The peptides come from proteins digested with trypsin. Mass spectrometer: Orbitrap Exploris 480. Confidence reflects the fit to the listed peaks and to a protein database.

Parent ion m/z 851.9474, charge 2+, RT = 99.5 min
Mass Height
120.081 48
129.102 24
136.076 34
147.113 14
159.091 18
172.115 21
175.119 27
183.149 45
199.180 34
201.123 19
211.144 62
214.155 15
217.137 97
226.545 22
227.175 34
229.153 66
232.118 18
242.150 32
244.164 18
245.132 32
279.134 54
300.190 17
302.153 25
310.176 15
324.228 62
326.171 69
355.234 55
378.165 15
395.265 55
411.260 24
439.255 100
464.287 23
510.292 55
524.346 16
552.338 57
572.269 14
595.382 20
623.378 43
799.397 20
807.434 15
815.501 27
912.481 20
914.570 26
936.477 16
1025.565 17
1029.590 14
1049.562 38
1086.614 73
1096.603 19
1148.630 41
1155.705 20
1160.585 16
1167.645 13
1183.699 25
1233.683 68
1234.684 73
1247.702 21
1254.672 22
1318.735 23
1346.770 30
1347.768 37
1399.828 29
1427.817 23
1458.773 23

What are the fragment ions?
147.113 (y(1)); 310.176 (y(2)); 572.269 (y(4)); 799.397 (y(6)); 912.481 (y(7)); 1025.565 (y(8)); 1096.603 (y(9)); 1167.645 (y(10)); 1254.672 (y(11)); 1458.773 (y(13)); 245.132 (b(2)); 302.153 (b(3)); 129.102 (y(1)-H2O); 217.137 (a(2)); 120.081 (immonium F); 136.076 (immonium Y)

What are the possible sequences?
MIGFSAALLNLFDYK
How sure: 0.99
Probably mixed in: ILQLFGDVATELLIR [z=2] - 175.119 (y(1)); 227.175 (b(2)); 355.234 (b(3)); 815.501 (y(7)); 914.570 (y(8)); 1029.590 (y(9)); 1086.614 (y(10)); 1233.683 (y(11)); 1346.770 (y(12))